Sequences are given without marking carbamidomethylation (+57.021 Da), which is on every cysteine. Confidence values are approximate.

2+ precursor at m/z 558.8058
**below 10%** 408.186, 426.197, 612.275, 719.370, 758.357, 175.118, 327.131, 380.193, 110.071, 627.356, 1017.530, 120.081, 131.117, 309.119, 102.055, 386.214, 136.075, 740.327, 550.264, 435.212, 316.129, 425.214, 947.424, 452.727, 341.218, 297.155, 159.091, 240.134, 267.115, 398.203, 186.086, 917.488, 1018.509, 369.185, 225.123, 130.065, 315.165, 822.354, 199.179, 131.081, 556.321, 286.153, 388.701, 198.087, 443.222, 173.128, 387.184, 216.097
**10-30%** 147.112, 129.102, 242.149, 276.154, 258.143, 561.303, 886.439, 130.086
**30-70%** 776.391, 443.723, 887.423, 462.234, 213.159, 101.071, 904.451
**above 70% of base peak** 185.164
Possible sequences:
#1 VLQGGTVWEK 0.99
Modified residues: none
Monoisotopic mass: 1115.5975 Da
Intensity explained: 77%
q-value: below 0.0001
Protein match: coproporphyrinogen oxidase (AXG93_1615s1590, A0A176VWI0)
Position in protein: 157-166
Neutral mass: 1115.597 Da
Fragment assignments:
101.071	immonium Q
102.055	immonium E
129.102	y1-H2O
130.086	y1-NH3
147.112	y1
159.091	immonium W
185.164	a2
186.086	int(QG)
198.087	int(GGT-H2O)
213.159	b2
216.097	int(GGT)
242.149	int(LQ)
258.143	y2-H2O
276.154	y2
286.153	int(VW)
315.165	int(GGTV)
316.129	int(WE)
341.218	b3
388.701	y7++
443.723	y8-H2O++
452.727	y8++
462.234	y3
561.303	y4
719.370	y6
776.391	y7
886.439	y8-H2O
887.423	y8-NH3
904.451	y8
1017.530	y9

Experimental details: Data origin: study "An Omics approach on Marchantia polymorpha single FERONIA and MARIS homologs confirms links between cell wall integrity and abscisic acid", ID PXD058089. The sample derives from Marchantia polymorpha. The sample: run type: fraction series; material: thallus with rhizoids; pooled conditions: Tak-1, Tak-2, Mpfer-1, Mpmri-1; extract: strong cation exchange fractionation; fraction: SCX fraction 8. Digested with trypsin. Which instrument and fragmentation? Q Exactive Plus and HCD.